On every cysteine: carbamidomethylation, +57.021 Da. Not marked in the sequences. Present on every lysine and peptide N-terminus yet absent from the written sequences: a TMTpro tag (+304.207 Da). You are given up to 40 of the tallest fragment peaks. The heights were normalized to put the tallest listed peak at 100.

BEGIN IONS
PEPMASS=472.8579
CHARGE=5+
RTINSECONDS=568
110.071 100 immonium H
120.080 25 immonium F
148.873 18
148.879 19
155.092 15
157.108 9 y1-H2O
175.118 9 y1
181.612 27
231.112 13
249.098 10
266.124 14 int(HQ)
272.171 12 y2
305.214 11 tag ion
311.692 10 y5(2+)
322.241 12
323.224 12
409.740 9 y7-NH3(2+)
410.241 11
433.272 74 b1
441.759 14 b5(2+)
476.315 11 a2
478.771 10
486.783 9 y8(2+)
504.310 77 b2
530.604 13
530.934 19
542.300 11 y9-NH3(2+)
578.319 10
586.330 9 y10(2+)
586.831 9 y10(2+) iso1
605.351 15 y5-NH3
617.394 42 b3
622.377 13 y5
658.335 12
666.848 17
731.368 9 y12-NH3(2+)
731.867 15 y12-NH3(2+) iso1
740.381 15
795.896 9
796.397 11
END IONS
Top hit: QALHQFCAQHGRPPRPR
Match probability: 99%
Modified residues: only the fixed ones
Chemical formula: C96[13C]7H163N35[15N]2O25S
Monoisotopic mass: 2359.2517 Da
Bonds covered: 9 of 16
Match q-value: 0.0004
Protein's organism: Homo sapiens
Specificity: one end was not made by the enzyme

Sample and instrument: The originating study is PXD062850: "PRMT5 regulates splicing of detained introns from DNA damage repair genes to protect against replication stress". Sample: Homo sapiens. The sample was digested using trypsin. Acquired on Orbitrap Eclipse with HCD.